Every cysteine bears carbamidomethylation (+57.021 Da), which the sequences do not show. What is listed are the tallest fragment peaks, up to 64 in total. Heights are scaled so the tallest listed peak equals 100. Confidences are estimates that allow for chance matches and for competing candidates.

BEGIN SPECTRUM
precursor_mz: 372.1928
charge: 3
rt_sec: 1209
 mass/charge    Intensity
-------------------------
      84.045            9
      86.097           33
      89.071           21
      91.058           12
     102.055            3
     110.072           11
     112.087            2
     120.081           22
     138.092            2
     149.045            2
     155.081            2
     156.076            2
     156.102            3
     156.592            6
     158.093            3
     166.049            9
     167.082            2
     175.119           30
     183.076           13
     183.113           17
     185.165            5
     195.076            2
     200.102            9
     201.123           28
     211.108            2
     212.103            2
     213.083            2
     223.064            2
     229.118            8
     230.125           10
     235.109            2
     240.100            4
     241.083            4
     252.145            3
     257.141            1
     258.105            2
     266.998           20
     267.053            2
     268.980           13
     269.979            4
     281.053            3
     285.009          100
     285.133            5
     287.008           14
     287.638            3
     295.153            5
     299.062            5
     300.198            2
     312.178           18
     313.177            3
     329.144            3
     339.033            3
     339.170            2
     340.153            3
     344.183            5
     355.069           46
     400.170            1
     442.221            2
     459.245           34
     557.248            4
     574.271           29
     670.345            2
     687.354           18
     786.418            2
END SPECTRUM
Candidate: AQEVLDFHR
Reliability: 0.99
Matched intensity: 50%; Cleavages seen: 7 of 8; Protein: Retinol-binding protein 3 (Rbp3, P49194); Residues: 624-632; Species: Mus musculus
Marked peaks: {"immonium E-H2O": 84.045, "immonium L/I": 86.097, "immonium E": 102.055, "immonium H": 110.072, "immonium R-NH3": 112.087, "immonium F": 120.081, "y2²⁺": 156.592, "y1-NH3": 158.093, "y1": 175.119, "b2-NH3": 183.076, "b2": 200.102, "int EV-CO": 201.123, "int EV-H2O": 211.108, "int EV": 229.118, "y3²⁺": 230.125, "int FH-CO": 257.141, "int QE": 258.105, "int FH": 285.133, "y4²⁺": 287.638, "y2-NH3": 295.153, "y2": 312.178, "b3": 329.144, "y5²⁺": 344.183, "y3-NH3": 442.221, "y3": 459.245, "y4-NH3": 557.248, "y4": 574.271, "y5": 687.354, "y6": 786.418}

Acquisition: The sample originates from Mus musculus. Conditions of this sample: strain: C57BL/6J; material: retina; extract: global proteome (no glycan enrichment). The proteins had been digested by trypsin. The spectra come from LTQ Orbitrap Velos, and fragmentation was by HCD.